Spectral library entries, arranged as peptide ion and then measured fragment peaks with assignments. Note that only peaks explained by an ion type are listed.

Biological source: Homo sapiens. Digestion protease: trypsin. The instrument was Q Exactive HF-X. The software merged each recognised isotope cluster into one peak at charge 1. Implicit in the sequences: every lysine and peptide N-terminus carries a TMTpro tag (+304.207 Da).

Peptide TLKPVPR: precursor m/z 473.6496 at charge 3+
pico 112.087 intens. 0.227 "R-NH3 immonium"
pico 157.109 intens. 0.068 "y1-H2O"
pico 158.093 intens. 0.218 "y1-NH3"
pico 175.119 intens. 0.866 "y1"
pico 255.145 intens. 0.785 "y2-NH3"
pico 272.172 intens. 0.464 "y2"
pico 305.214 intens. 0.373 "whole tag"
pico 378.267 intens. 0.039 "a1"
pico 406.262 intens. 0.245 "b1"
pico 451.265 intens. 0.038 "y4-NH3"
pico 468.294 intens. 0.563 "y4"
pico 519.348 intens. 0.131 "b2"
pico 524.853 intens. 0.048 "b4++"
pico 923.653 intens. 0.135 "a3"
pico 951.650 intens. 1.000 "b3"
pico 1013.674 intens. 0.050 "y6"
pico 1147.769 intens. 0.204 "b5"
pico 1418.931 intens. 0.725 "precursor"
Estimated confidence: 0.99

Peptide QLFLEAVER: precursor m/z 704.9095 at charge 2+
pico 112.087 intens. 0.077 "R-NH3 immonium"
pico 120.081 intens. 0.176 "F immonium"
pico 158.092 intens. 0.124 "y1-NH3"
pico 175.119 intens. 1.000 "y1"
pico 287.135 intens. 0.137 "y2-NH3"
pico 304.162 intens. 0.084 "y2"
pico 305.214 intens. 0.203 "whole tag"
pico 314.171 intens. 0.079 "internal LEA"
pico 386.204 intens. 0.054 "y3-NH3"
pico 390.202 intens. 0.034 "internal FLE"
pico 403.230 intens. 0.063 "y3"
pico 405.278 intens. 0.102 "a1"
pico 433.273 intens. 0.348 "b1"
pico 461.240 intens. 0.063 "internal FLEA"
pico 474.267 intens. 0.615 "y4"
pico 503.289 intens. 0.044 "internal LFLE"
pico 518.363 intens. 0.043 "a2"
pico 546.358 intens. 0.329 "b2"
pico 585.303 intens. 0.034 "y5-H2O"
pico 603.310 intens. 0.071 "y5"
pico 665.432 intens. 0.068 "a3"
pico 693.427 intens. 0.444 "b3"
pico 716.395 intens. 0.128 "y6"
pico 806.510 intens. 0.217 "b4"
pico 863.462 intens. 0.201 "y7"
pico 935.553 intens. 0.296 "b5"
pico 976.546 intens. 0.284 "y8"
pico 1006.589 intens. 0.213 "b6"
pico 1105.662 intens. 0.045 "b7"
pico 1408.813 intens. 0.995 "precursor"
Estimated confidence: 0.99

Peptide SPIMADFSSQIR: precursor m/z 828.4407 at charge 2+
pico 112.087 intens. 0.027 "R-NH3 immonium"
pico 120.081 intens. 0.116 "F immonium"
pico 157.108 intens. 0.018 "y1-H2O"
pico 158.093 intens. 0.069 "y1-NH3"
pico 175.119 intens. 0.484 "y1"
pico 183.149 intens. 0.101 "internal PI-CO"
pico 211.144 intens. 0.086 "internal PI"
pico 216.098 intens. 0.033 "internal SQ"
pico 235.108 intens. 0.028 "internal FS"
pico 263.102 intens. 0.020 "internal DF"
pico 271.176 intens. 0.063 "y2-NH3"
pico 288.203 intens. 0.043 "y2"
pico 303.129 intens. 0.028 "internal SSQ"
pico 305.214 intens. 0.207 "whole tag"
pico 318.112 intens. 0.047 "internal MAD"
pico 342.185 intens. 0.054 "internal PIM"
pico 364.251 intens. 0.147 "a1"
pico 392.247 intens. 0.469 "b1"
pico 413.222 intens. 0.033 "internal PIMA"
pico 416.263 intens. 0.037 "y3"
pico 450.198 intens. 0.023 "internal FSSQ"
pico 486.267 intens. 0.014 "y4-NH3"
pico 503.293 intens. 0.041 "y4"
pico 528.249 intens. 0.106 "internal PIMAD"
pico 573.298 intens. 0.014 "y5-NH3"
pico 574.390 intens. 0.046 "a3"
pico 590.325 intens. 0.053 "y5"
pico 602.384 intens. 0.181 "b3"
pico 675.318 intens. 0.033 "internal PIMADF"
pico 719.385 intens. 0.045 "y6-H2O"
pico 720.368 intens. 0.026 "y6-NH3"
pico 733.425 intens. 0.080 "b4"
pico 737.394 intens. 1.000 "y6"
pico 804.462 intens. 0.049 "b5"
pico 819.432 intens. 0.030 "precursor-H2O++"
pico 835.395 intens. 0.049 "y7-NH3"
pico 852.421 intens. 0.063 "y7"
pico 919.489 intens. 0.191 "b6"
pico 923.458 intens. 0.092 "y8"
pico 1054.499 intens. 0.169 "y9"
pico 1066.557 intens. 0.026 "b7"
pico 1167.581 intens. 0.054 "y10"
pico 1222.605 intens. 0.020 "b9-H2O"
pico 1246.628 intens. 0.031 "y11-H2O"
pico 1247.608 intens. 0.040 "y11-NH3"
pico 1264.636 intens. 0.560 "y11"
pico 1351.663 intens. 0.093 "b10-NH3"
pico 1655.868 intens. 0.500 "precursor"
Estimated confidence: 0.99

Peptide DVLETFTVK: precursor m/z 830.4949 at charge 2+
pico 120.081 intens. 0.297 "F immonium"
pico 201.124 intens. 0.040 "internal TV"
pico 221.129 intens. 0.039 "internal TF-CO"
pico 249.124 intens. 0.040 "internal TF"
pico 305.214 intens. 0.411 "whole tag"
pico 420.242 intens. 0.914 "b1"
pico 451.321 intens. 1.000 "y1"
pico 491.317 intens. 0.125 "a2"
pico 519.311 intens. 0.503 "b2"
pico 550.390 intens. 0.272 "y2"
pico 604.401 intens. 0.079 "a3"
pico 632.395 intens. 0.459 "b3"
pico 651.438 intens. 0.348 "y3"
pico 733.446 intens. 0.090 "a4"
pico 761.438 intens. 0.557 "b4"
pico 798.508 intens. 0.201 "y4"
pico 834.495 intens. 0.042 "a5"
pico 844.474 intens. 0.146 "b5-H2O"
pico 862.487 intens. 0.310 "b5"
pico 899.555 intens. 0.246 "y5"
pico 981.561 intens. 0.105 "a6"
pico 991.547 intens. 0.113 "b6-H2O"
pico 1009.554 intens. 0.189 "b6"
pico 1028.599 intens. 0.175 "y6"
pico 1082.612 intens. 0.045 "a7"
pico 1092.592 intens. 0.257 "b7-H2O"
pico 1110.602 intens. 0.256 "b7"
pico 1141.681 intens. 0.098 "y7"
pico 1191.662 intens. 0.179 "b8-H2O"
pico 1209.670 intens. 0.109 "b8"
pico 1240.755 intens. 0.061 "y8"
pico 1659.988 intens. 0.744 "precursor"
Estimated confidence: 0.99

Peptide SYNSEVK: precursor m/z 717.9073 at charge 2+
pico 136.076 intens. 0.016 "Y immonium"
pico 305.214 intens. 0.222 "whole tag"
pico 364.251 intens. 0.072 "a1"
pico 365.145 intens. 0.012 "internal YNS"
pico 392.247 intens. 0.271 "b1"
pico 451.320 intens. 0.499 "y1"
pico 527.316 intens. 0.067 "a2"
pico 537.300 intens. 0.045 "b2-H2O"
pico 550.389 intens. 0.276 "y2"
pico 555.310 intens. 0.101 "b2"
pico 641.359 intens. 0.054 "a3"
pico 651.343 intens. 0.013 "b3-H2O"
pico 661.421 intens. 0.024 "y3-H2O"
pico 669.355 intens. 0.248 "b3"
pico 679.432 intens. 0.107 "y3"
pico 708.904 intens. 0.027 "precursor-H2O++"
pico 728.391 intens. 0.056 "a4"
pico 738.376 intens. 0.030 "b4-H2O"
pico 748.453 intens. 0.015 "y4-H2O"
pico 756.386 intens. 0.163 "b4"
pico 766.464 intens. 0.162 "y4"
pico 857.434 intens. 0.124 "a5"
pico 863.479 intens. 0.026 "y5-NH3"
pico 867.418 intens. 0.061 "b5-H2O"
pico 868.403 intens. 0.027 "b5-NH3"
pico 880.507 intens. 0.132 "y5"
pico 885.429 intens. 0.551 "b5"
pico 956.503 intens. 0.074 "a6"
pico 966.488 intens. 0.015 "b6-H2O"
pico 967.470 intens. 0.017 "b6-NH3"
pico 984.497 intens. 0.296 "b6"
pico 1043.570 intens. 0.099 "y6"
pico 1434.809 intens. 1.000 "precursor"
Estimated confidence: 0.99